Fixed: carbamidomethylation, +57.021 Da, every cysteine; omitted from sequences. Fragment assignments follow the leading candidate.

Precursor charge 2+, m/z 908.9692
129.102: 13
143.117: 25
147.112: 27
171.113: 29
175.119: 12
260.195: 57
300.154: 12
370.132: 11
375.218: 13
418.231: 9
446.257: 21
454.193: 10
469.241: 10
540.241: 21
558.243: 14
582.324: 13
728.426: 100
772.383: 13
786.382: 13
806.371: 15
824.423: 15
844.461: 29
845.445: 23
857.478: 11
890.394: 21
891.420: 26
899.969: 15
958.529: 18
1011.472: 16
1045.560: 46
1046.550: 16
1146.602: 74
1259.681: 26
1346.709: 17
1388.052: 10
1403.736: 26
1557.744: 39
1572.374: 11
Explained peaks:
147.11 y1
260.20 y2
375.22 y3
446.26 y4
728.43 y7
857.48 y8
958.53 y9
1045.56 y10
1146.60 y11
1259.68 y12
1346.71 y13
1403.74 y14
171.11 b2
300.15 b3
558.24 b6
772.38 b8
1557.74 b16
129.10 y1-H2O
454.19 b5-NH3
540.24 b6-H2O
143.12 a2
899.97 precursor-H2O++
469.24 PGKAD internal
582.32 PGKADI internal
Top candidate: AVENGSLTSTEPGKADIK
Certainty: very high
Calculated mass: 1815.9214 Da
Mass error: +1.3 ppm
Intensity explained: 74%
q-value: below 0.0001

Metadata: Peptides were generated by digestion with trypsin. Mass spectrometer: Orbitrap Exploris 480. Fragmentation method: HCD.